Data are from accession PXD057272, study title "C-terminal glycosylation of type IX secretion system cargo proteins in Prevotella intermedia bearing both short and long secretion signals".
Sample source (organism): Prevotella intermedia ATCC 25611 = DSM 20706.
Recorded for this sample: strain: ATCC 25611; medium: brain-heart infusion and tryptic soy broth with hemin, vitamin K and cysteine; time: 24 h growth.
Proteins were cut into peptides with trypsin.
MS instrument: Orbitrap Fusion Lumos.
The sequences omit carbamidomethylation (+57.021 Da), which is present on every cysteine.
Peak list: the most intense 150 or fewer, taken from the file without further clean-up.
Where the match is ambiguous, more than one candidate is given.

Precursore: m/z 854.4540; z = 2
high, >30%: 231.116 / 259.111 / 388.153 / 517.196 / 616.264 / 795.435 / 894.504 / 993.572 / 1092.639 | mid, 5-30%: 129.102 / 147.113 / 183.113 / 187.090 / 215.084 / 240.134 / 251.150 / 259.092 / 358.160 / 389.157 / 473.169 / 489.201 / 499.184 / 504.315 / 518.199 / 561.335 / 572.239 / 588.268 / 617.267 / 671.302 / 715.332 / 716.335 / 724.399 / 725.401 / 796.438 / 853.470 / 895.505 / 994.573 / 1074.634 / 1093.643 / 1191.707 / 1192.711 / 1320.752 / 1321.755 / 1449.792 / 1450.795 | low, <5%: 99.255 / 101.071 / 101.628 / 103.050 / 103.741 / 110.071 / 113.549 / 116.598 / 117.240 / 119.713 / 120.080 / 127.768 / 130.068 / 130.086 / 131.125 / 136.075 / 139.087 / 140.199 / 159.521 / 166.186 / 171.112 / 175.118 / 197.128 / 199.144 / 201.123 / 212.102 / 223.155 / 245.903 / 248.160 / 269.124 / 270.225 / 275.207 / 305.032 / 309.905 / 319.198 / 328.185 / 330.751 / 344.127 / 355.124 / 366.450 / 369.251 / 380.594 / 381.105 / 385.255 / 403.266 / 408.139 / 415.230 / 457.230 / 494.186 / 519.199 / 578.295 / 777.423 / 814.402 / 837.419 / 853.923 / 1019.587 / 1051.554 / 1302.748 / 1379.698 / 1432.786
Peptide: [Delta:H(2)C(2)]-TMEEVVVVAYGTQKK
Chance of being right: 90%
Error: +1.3 ppm | Order not shown by the fragments: T1-M2
Ion assignments: 517.196 (b4); 1092.639 (y10); 993.572 (y9); 231.116 (a2); 616.264 (b5); 388.153 (b3); 894.504 (y8); 795.435 (y7); 259.111 (b2); 994.573 (y9 iso1); 1093.643 (y10 iso1); 724.399 (y6); 715.332 (b6); 1449.792 (y13); 561.335 (y5); 518.199 (b4 iso1); 1191.707 (y11); 1450.795 (y13 iso1); 895.505 (y8 iso1); 1320.752 (y12); 358.160 (internal EEV); 129.102 (y1-18); 1321.755 (y12 iso1); 259.092 (internal EE); 796.438 (y7 iso1); 1192.711 (y11 iso1); 725.401 (y6 iso1); 617.267 (b5 iso1); 716.335 (b6 iso1); 588.268 (a5); 389.157 (b3 iso1); 489.201 (a4); 504.315 (y4); 147.113 (y1); 499.184 (b4-18); 1074.634 (y10-18); 136.075 (imm. Y); 275.207 (y2); 814.402 (b7); 385.255 (y3-18); 415.230 (internal GTQK); 403.266 (y3); 457.230 (internal EEVV); 519.199 (b4 iso2); 171.112 (internal VA); 1302.748 (y12-18); 777.423 (y7-18); 130.086 (y1-17); 101.071 (imm. Q); 199.144 (internal VV); 328.185 (internal EVV); 369.251 (internal VVVA)